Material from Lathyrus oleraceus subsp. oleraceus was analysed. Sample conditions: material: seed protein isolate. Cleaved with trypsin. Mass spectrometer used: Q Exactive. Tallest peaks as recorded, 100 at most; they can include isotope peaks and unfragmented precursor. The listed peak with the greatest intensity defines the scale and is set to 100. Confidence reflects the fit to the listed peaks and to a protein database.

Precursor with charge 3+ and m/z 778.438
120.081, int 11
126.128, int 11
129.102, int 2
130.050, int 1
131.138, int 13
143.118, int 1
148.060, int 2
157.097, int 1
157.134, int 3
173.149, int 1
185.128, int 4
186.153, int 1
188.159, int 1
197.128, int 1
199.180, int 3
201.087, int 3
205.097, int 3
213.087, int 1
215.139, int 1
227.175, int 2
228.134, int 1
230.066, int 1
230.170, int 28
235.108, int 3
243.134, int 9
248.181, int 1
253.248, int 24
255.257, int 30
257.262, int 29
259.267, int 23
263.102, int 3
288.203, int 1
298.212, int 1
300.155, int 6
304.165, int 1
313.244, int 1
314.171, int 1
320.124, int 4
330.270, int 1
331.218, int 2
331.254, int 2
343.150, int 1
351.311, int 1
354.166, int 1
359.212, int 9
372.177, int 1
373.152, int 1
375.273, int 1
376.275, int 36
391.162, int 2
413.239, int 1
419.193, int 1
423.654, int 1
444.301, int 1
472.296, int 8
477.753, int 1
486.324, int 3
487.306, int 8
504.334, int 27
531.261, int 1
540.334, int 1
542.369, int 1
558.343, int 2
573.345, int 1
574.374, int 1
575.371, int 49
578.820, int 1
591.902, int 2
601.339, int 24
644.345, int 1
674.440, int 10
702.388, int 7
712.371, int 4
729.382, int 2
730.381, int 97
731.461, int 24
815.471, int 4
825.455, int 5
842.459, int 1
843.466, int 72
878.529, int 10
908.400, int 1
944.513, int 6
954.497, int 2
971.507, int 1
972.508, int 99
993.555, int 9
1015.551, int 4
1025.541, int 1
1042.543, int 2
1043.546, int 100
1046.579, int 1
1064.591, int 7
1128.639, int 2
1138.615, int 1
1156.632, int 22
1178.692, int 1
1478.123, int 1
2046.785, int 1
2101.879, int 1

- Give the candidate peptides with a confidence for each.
  (tmt)-ELEELEALLADFGVAQK(tmt), probability 0.99

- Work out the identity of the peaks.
  y1+ (376.275), y2+ (504.334), y3+ (575.371), y4+ (674.440), y5+ (731.461), y6+ (878.529), y7+ (993.555), y8+ (1064.591), b1+ (359.212), b2+ (472.296), b3+ (601.339), b4+ (730.381), b5+ (843.466), b6+ (972.508), b7+ (1043.546), b8+ (1156.632), y2-H2O+ (486.324), y2-NH3+ (487.306), y3-NH3+ (558.343), y8-H2O+ (1046.579), b4-H2O+ (712.371), b5-H2O+ (825.455), b6-H2O+ (954.497), b7-H2O+ (1025.541), b8-H2O+ (1138.615), a1+ (331.218), a2+ (444.301), a3+ (573.345), a4+ (702.388), a5+ (815.471), a6+ (944.513), a7+ (1015.551), a8+ (1128.639), internal-GV-CO (129.102), internal-GV (157.097), internal-AL-CO (157.134), internal-AL (185.128), internal-LL-CO (199.180), internal-EA (201.087), internal-FG (205.097), internal-LE-CO (215.139), internal-LL (227.175), internal-GVA (228.134), internal-DF-CO (235.108), internal-LE (243.134), internal-DF (263.102), internal-ALL (298.212), internal-LAD (300.155), internal-FGV (304.165), internal-LEA (314.171), internal-DFG (320.124), internal-LEE-H2O (354.166), internal-LEE (372.177), internal-ADFG (391.162), internal-LLAD (413.239), internal-DFGV (419.193), imm(F) (120.081), intact tag (230.170), reporter ion (126.128), reporter ion (131.138)

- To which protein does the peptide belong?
  Uncharacterized protein (KIW84_050953, A0A9D4WMR5, Pisum sativum), residues 164 to 180.

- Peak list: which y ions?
  y1, y2, y3, y4, y5, y6, y7 and y8.

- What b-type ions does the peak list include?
  b1, b2, b3, b4, b5, b6, b7 and b8.

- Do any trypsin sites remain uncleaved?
  Zero.